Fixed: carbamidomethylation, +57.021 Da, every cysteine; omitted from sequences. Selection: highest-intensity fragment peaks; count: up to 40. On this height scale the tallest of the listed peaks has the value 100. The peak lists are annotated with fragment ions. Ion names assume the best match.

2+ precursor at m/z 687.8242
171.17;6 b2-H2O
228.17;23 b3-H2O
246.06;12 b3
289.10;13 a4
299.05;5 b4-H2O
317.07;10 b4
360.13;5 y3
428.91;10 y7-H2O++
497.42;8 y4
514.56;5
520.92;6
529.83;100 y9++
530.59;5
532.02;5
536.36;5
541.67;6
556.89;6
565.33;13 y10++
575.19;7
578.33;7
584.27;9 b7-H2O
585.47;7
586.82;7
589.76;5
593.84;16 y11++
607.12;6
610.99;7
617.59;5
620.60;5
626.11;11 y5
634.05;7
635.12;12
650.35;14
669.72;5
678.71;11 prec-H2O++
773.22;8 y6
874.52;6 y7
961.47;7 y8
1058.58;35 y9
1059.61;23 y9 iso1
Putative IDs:
1) STGAPSTFEHGQR, 0.99
Elemental formula: C57H87N19O21
Error: +1.1 ppm
Intensity explained: 71%
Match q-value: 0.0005
Stretches of unproven order: S1-T2, G11-R13

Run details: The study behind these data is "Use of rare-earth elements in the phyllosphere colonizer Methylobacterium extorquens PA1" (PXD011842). The material is from Methylorubrum extorquens PA1. The sample: strain: PA1; material: bacterial cells. Protease used: trypsin. Precursors were fragmented using HCD; instrument: Orbitrap Fusion. Fragments were measured at unit resolution, so match them within 0.5 m/z.